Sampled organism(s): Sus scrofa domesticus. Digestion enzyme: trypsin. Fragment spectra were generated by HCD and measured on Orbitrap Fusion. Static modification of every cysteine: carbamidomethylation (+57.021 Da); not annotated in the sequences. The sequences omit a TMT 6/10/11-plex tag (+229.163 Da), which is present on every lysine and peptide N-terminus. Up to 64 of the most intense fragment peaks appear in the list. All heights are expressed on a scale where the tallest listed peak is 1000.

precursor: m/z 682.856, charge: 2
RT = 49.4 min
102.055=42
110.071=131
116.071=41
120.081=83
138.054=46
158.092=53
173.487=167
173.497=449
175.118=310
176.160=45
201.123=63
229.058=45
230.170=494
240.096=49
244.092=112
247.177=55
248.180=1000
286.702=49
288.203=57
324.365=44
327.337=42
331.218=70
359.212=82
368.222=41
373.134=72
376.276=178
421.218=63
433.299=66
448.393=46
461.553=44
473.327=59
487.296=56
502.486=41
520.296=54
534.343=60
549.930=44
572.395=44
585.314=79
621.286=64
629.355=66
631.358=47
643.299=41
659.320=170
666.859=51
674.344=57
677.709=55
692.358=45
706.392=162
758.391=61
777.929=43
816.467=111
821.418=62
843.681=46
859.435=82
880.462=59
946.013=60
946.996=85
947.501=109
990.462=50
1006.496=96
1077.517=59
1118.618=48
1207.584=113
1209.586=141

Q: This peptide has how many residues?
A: Its length is 10 residues.

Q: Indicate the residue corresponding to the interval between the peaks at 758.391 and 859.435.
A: For a gap of 101.044, the match is threonine (T), with residue mass 101.048.

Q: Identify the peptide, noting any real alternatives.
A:
1. EGQDVTMSIR - high

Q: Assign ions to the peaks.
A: 175.118 (y(1) +R) | 288.203 (y(2) +I) | 706.392 (y(6)) | 821.418 (y(7) +D) | 1006.496 (y(9) +GQ) | 359.212 (b(1) +E) | 659.320 (b(4) +GQD) | 758.391 (b(5) +V) | 859.435 (b(6) +T) | 1077.517 (b(8) +MS) | 158.092 (y(1)-NH3) | 331.218 (a(1)) | 674.344 (parent-NH3(2+)) | 102.055 (imm E) | 230.170 (cleaved tag)

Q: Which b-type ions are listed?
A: b1, b4, b5, b6 and b8.